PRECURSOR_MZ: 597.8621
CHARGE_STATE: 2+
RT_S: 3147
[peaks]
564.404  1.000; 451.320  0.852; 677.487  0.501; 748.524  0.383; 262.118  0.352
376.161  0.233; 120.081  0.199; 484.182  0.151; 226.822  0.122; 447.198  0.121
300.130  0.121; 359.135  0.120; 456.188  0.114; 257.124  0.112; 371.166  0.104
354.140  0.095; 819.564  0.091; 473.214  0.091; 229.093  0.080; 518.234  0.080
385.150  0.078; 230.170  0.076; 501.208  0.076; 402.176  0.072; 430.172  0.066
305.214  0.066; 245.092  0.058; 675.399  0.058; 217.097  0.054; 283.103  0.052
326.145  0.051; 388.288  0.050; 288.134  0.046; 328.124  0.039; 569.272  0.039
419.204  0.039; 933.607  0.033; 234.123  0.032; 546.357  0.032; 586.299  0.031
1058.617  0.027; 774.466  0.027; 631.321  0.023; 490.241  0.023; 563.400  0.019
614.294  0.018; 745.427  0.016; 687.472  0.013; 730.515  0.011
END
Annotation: {"y1 +K[TMTpro]": 451.32, "y2 +I": 564.40, "y3 +I": 677.49, "y4 +A": 748.52, "y5 +A": 819.56, "y6 +N": 933.61, "b2 +FN": 262.12, "b3 +N": 376.16, "b4 +A": 447.20, "b5 +A": 518.23, "b6 +I": 631.32, "y4-H2O": 730.52, "b2-NH3": 245.09, "b3-NH3": 359.14, "b4-NH3": 430.17, "b5-NH3": 501.21, "b6-NH3": 614.29, "a2": 234.12, "a4": 419.20, "a5": 490.24, "int NN": 229.09, "int NAA": 257.12, "int NNA": 300.13, "int NNAA": 371.17, "Imm-F": 120.08, "whole tag": 305.21}
Peptide matches:
#1 FNNAAIIK[TMTpro] [99%]
Calculated monoisotopic mass: 1193.7093 Da; Matched intensity: 78%; Residues whose order the peaks leave open: F1-N2

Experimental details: Proteins were proteolysed with trypsin. Spectra from Orbitrap Fusion Lumos.